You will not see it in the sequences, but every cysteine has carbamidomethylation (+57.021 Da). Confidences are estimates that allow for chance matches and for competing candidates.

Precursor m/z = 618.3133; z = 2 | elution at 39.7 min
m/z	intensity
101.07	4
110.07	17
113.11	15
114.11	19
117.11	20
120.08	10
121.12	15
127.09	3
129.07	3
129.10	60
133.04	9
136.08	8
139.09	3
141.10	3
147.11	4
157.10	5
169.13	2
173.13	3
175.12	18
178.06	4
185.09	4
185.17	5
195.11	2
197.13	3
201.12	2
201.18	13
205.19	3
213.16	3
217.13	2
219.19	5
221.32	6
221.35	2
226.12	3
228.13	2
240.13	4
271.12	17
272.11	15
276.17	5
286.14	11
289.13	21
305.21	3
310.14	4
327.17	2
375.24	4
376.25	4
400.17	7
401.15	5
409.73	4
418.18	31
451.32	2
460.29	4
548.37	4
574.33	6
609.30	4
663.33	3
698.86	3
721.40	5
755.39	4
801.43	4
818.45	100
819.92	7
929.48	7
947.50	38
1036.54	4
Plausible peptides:
1. CKEPFNALTR (prob. 0.99)
Mods: only the fixed ones
Calculated mass: 1234.6128 Da
Share of listed intensity explained: 51%
From protein: FYVE, RhoGEF and PH domain-containing protein 4 (FGD4, Q96M96)
Protein positions: 568-577
Observed mass: 1234.612 Da
Stretches of unproven order: C1-K2, A7-L8
Matched peaks:
101.07	4	none
110.07	17	none
113.11	15	none
114.11	19	none
117.11	20	none
120.08	10	imm F
121.12	15	none
127.09	3	none
129.07	3	none
129.10	60	none
133.04	9	a1+
136.08	8	none
139.09	3	none
141.10	3	none
147.11	4	none
157.10	5	none
169.13	2	none
173.13	3	none
175.12	18	y1+
178.06	4	none
185.09	4	none
185.17	5	none
195.11	2	none
197.13	3	none
201.12	2	none
201.18	13	none
205.19	3	none
213.16	3	none
217.13	2	none
219.19	5	none
221.32	6	none
221.35	2	none
226.12	3	none
228.13	2	none
240.13	4	none
271.12	17	b2-H2O+
272.11	15	b2-NH3+
276.17	5	y2+
286.14	11	none
289.13	21	b2+
305.21	3	none
310.14	4	none
327.17	2	none
375.24	4	none
376.25	4	none
400.17	7	b3-H2O+
401.15	5	b3-NH3+
409.73	4	y7++
418.18	31	b3+
451.32	2	none
460.29	4	y4+
548.37	4	none
574.33	6	y5+
609.30	4	p-H2O++
663.33	3	none
698.86	3	none
721.40	5	y6+
755.39	4	none
801.43	4	y7-NH3+
818.45	100	y7+
819.92	7	none
929.48	7	y8-H2O+
947.50	38	y8+
1036.54	4	none

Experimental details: Taxonomy: Homo sapiens. Sample details: material: kidney tissue; method: LC-MS/MS, Q Exactive HF. Protease for the digest: trypsin. Fragmentation was carried out by HCD.